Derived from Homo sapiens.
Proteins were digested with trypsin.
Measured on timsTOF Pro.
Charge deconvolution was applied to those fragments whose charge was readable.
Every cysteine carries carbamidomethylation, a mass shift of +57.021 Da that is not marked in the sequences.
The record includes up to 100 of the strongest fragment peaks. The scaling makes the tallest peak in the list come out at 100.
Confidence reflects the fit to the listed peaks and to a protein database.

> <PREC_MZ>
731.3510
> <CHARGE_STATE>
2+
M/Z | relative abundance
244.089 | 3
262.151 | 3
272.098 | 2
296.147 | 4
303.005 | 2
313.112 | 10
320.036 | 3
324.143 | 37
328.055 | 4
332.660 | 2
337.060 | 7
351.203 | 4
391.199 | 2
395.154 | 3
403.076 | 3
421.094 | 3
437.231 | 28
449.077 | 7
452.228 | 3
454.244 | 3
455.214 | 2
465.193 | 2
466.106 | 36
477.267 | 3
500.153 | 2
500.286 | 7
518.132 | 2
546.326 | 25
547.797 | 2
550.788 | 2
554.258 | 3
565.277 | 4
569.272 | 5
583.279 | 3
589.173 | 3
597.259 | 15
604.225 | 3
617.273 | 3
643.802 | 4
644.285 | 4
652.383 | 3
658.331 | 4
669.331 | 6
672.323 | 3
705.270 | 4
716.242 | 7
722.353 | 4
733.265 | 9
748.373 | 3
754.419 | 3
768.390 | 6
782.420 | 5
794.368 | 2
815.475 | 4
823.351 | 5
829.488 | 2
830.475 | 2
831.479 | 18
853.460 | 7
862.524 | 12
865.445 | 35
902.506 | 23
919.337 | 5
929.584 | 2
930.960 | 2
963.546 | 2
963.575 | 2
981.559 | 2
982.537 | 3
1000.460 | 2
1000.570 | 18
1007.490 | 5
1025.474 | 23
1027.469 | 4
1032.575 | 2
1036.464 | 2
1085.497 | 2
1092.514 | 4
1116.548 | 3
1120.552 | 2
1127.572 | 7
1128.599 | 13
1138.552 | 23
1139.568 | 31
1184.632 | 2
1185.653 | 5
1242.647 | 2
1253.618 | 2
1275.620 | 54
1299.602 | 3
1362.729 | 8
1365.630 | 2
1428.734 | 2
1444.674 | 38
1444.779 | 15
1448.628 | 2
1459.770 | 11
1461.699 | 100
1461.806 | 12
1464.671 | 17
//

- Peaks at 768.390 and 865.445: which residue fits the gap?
  The two peaks differ by 97.055; this matches proline (P), residue mass 97.053.

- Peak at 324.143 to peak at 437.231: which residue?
  Difference 113.088, in line with leucine or isoleucine (L/I) (residue mass 113.084).

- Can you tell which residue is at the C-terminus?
  R (arginine).

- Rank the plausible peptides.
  {"WHLCPTLYESR": "very strong"}

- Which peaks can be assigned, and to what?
  262.151 = y2; 391.199 = y3; 554.258 = y4; 768.390 = y6; 865.445 = y7; 1025.474 = y8; 1138.552 = y9; 1275.620 = y10; 324.143 = b2; 437.231 = b3; 597.259 = b4; 1120.552 = y9-H2O; 296.147 = a2; 722.353 = prec-H2O++; 1461.699 = prec

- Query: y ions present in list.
  y2, y3, y4, y6, y7, y8, y9 and y10.

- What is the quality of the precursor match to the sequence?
  Referenced to the computed m/z of 731.3508, the error is +0.3 ppm.